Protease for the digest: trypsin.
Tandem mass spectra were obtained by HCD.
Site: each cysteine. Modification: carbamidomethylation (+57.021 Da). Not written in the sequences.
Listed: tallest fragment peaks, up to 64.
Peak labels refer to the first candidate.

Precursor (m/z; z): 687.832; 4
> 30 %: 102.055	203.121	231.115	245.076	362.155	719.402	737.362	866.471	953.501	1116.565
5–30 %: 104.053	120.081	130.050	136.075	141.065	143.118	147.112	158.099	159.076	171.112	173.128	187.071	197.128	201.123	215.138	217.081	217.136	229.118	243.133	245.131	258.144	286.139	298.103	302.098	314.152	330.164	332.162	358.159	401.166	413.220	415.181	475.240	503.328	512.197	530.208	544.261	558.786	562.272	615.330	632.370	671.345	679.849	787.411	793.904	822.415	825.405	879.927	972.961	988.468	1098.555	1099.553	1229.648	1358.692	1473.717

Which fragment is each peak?
ion	m/z
y1+ +K	147.112
y4+ +SLR	503.328
y5+ +E	632.370
y6+ +S	719.402
y7+ +F	866.471
y8+ +S	953.501
y9+ +Y	1116.565
y9++	558.786
y10+ +I	1229.648
y10++	615.330
y11+ +E	1358.692
y11++	679.849
y12+ +D	1473.717
y12++	737.362
y13++ +L	793.904
y14++ +G	822.415
y15++ +D	879.927
y17++ +GE	972.961
b2+ +MV	231.115
b3+ +M	362.155
b4+ +I	475.240
b5+ +S	562.272
y9-H2O+	1098.555
b5-H2O+	544.261
a2+	203.121
internal GL-CO	143.118
internal EG-CO	159.076
internal GL	171.112
internal IS-CO	173.128
internal EG	187.071
internal IS	201.123
internal LE-CO	215.138
internal SE	217.081
internal MI-CO	217.136
internal LD	229.118
internal LE	243.133
internal ED	245.076
internal MI	245.131
internal DGL	286.139
internal GED	302.098
internal MIS-H2O	314.152
internal SLE	330.164
internal MIS	332.162
internal LDE	358.159
internal DGLD	401.166
internal EDGL	415.181
immonium E	102.055
immonium M	104.053
immonium F	120.081
immonium Y	136.075
y9-H2O+ iso1	1099.553

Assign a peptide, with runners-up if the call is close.
MVMISLEGEDGLDEIYSFSESLRK
Confidence in the match: almost certain